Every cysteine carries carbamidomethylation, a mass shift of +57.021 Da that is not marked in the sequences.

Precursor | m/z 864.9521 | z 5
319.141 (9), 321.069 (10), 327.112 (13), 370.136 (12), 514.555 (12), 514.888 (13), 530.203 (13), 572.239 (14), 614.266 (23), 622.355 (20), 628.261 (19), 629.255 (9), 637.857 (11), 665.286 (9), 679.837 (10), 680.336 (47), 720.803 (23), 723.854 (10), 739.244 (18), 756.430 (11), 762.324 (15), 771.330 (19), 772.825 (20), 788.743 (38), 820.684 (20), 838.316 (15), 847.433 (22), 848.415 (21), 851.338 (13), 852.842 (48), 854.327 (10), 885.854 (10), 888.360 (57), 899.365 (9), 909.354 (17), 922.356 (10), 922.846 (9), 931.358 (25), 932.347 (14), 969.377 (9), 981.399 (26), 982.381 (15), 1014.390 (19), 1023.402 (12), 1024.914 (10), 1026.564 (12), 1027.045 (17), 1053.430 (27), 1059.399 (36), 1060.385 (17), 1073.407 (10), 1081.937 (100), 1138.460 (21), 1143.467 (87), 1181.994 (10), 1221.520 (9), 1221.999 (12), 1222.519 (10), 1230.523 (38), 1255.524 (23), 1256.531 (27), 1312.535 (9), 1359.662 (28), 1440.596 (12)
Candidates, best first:
- IGCDQHTSCPVGQTCCPSLGGSWACCQLPHAVCCEDR, probability 99%
Protein: Progranulin (GRN, P28799) | Taxon: Homo sapiens | Neutral mass: 4319.724 Da | Cleavage: one end was not made by the enzyme | Order not shown by the fragments: I1-S8, P10-V11, C26-Q27, P29-H30, C33-R37
Fragment ions: 739.24 y(5), 370.14 y(5)++, 838.32 y(6), 909.35 y(7), 1143.47 y(9), 572.24 y(9)++, 1256.53 y(10), 772.83 y(12)++, 852.84 y(13)++, 888.36 y(14)++, 981.40 y(15)++, 1024.91 y(16)++, 1053.43 y(17)++, 1081.94 y(18)++, 1138.46 y(19)++, 1181.99 y(20)++, 1230.52 y(21)++, 820.68 y(21)+++, 899.37 b(8), 1059.40 b(9), 530.20 b(9)++, 1255.52 b(11), 628.26 b(11)++, 1312.54 b(12), 1440.60 b(13), 720.80 b(13)++, 771.33 b(14)++, 851.34 b(15)++, 931.36 b(16)++, 1023.40 b(18)++, 1073.41 y(18)-NH3++, 1221.52 y(21)-H2O++, 1222.00 y(21)-NH3++, 762.32 b(14)-H2O++, 922.36 b(16)-H2O++, 922.85 b(16)-NH3++, 1014.39 b(18)-H2O++, 321.07 int CC

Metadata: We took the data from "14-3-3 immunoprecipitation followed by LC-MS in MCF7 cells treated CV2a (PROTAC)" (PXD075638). Material from Homo sapiens was analysed. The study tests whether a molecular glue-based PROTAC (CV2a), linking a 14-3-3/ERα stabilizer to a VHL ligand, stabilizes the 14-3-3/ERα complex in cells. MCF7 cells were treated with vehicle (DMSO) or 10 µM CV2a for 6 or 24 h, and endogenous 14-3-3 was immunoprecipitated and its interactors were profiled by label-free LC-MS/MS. Sample details: strain: MCF7; material: cells; extract: pan-14-3-3 immunoprecipitation. Enzyme used for proteolysis: trypsin. Fragmentation: HCD; instrument: Orbitrap Exploris 480.